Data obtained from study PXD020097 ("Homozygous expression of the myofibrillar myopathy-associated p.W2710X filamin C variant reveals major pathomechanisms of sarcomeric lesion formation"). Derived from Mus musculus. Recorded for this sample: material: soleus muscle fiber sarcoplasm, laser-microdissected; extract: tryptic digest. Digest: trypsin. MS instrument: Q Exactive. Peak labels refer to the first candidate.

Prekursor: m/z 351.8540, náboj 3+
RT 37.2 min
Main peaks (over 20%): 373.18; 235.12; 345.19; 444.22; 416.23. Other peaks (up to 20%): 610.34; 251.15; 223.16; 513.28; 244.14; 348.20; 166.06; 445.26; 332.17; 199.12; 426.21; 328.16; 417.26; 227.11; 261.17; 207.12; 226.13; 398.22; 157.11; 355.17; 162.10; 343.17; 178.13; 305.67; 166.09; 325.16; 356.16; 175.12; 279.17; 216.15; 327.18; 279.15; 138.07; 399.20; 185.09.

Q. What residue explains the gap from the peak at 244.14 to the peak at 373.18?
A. That is a gap of 129.04, so it matches glutamate (E) (residue mass 129.04).

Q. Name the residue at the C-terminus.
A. Phenylalanine (F)

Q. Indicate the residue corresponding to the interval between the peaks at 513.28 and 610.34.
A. A difference of 97.06 is observed; it matches proline (P), residue mass 97.05.

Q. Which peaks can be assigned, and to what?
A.
m/z 373.18: b3
m/z 235.12: int(PH)
m/z 345.19: a3
m/z 444.22: b4
m/z 416.23: y3
m/z 610.34: y5
m/z 251.15: int(HI)
m/z 223.16: int(HI-CO)
m/z 513.28: y4
m/z 244.14: b2
m/z 348.20: int(PHI)
m/z 445.26: int(PPHI)
m/z 332.17: int(PPH)
m/z 426.21: b4-H2O
m/z 227.11: b2-NH3
m/z 207.12: int(PH-CO)
m/z 226.13: b2-H2O
m/z 355.17: b3-H2O
m/z 305.67: y5²⁺
m/z 166.09: y1
m/z 356.16: b3-NH3
m/z 279.17: y2
m/z 216.15: a2

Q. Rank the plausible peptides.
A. RSEAPPHIF
Estimated confidence: almost certain, 99%

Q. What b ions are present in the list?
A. b2, b3 and b4.